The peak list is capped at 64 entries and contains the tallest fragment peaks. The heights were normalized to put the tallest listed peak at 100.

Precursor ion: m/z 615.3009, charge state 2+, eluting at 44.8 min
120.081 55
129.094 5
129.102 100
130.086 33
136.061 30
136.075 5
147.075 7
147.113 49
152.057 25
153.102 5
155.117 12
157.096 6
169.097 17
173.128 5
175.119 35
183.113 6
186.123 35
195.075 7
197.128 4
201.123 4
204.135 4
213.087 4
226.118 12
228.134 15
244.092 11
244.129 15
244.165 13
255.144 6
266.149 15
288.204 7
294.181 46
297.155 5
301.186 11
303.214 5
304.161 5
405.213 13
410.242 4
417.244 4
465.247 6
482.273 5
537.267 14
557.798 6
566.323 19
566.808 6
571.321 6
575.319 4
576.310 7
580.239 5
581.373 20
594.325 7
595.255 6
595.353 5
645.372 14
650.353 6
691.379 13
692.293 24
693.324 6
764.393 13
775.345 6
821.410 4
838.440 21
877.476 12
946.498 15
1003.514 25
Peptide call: KGS(+79.97)LNINEFK, probability 99%
Mods: phosphorylation on S3
Elemental formula: C51H85N14O19P
Monoisotopic mass: 1228.5853 Da
Precursor error: +1.6 ppm
Backbone bonds with an ion: 7 of 9
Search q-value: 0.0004
From protein: Protein S100-A13 (S100a13, P97352)
Protein positions: 30-39
Residues whose order the peaks leave open: K1-G2, N7-E8
Fragment assignments: Imm-F 120.08 | y1-H2O 129.10 | y1-NH3 130.09 | y1 147.11 | b2-NH3 169.10 | b2 186.12 | int LN 228.13 | int NE 244.09 | b3-H3PO4 255.14 | y2 294.18 | y3-H2O 405.21 | b5-H3PO4 482.27 | y4 537.27 | b6-H3PO4 595.35 | y5 650.35 | y6 764.39 | b8-H3PO4 838.44 | y7 877.48 | y8-H3PO4 946.50 | y9-H3PO4 1003.51

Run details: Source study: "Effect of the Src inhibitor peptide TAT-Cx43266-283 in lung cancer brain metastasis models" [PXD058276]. Species of origin: Mus musculus. Lysis in 8 M urea/HEPES with phosphatase inhibitors, reduction with DTT, alkylation with iodoacetamide, immobilized trypsin digestion, AssayMAP Bravo desalting and TiO2 phosphopeptide enrichment; LC-MS/MS on a Q Exactive. Experimental condition: extract: phosphopeptides (titanium dioxide enrichment). Protein cleavage by trypsin. Analysis was carried out on Q Exactive.